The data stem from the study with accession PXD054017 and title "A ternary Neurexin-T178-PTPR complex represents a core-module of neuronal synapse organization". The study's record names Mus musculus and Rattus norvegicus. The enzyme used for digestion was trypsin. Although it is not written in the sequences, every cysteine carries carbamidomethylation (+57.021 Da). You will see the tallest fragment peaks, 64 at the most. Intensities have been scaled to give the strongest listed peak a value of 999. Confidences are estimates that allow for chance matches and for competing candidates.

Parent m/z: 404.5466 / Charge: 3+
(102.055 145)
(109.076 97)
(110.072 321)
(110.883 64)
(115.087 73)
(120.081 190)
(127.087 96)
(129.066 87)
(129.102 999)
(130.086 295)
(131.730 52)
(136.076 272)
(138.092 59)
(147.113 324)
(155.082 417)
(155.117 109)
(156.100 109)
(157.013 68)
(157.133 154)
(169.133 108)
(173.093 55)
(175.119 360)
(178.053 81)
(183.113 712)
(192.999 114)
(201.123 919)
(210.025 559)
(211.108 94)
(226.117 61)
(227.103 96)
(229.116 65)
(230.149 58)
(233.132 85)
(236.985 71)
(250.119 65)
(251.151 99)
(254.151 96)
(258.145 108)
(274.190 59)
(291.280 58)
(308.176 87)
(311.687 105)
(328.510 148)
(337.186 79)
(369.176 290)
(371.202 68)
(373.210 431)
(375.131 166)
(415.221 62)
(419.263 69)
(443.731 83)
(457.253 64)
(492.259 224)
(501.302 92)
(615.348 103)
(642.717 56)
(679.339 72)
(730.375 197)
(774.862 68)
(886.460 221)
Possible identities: {"EVPGVDNKPEK": "99%"}
Elemental formula: C52H86N14O19; Calculated mass: 1210.6194 Da; Precursor mass error: -1.2 ppm; Source protein: Adhesion G protein-coupled receptor B1 (Adgrb1, C0HL12); Protein's organism: Rattus norvegicus; Order not fixed by the main ion series: E1-V2, P9-E10
Ions assigned: a1 at 102.055; y1-H2O at 129.102; y1-NH3 at 130.086; y1 at 147.113; a2 at 201.123; b2-H2O at 211.108; b2 at 229.116; y4^2 at 251.151; int(VPG) at 254.151; y2-H2O at 258.145; y5^2 at 308.176; y9^3 at 328.510; int(PGVD) at 369.176; y3 at 373.210; y7^2 at 415.221; y8^2 at 443.731; y9^2 at 492.259; y4 at 501.302; y5 at 615.348; y6 at 730.375; y8 at 886.460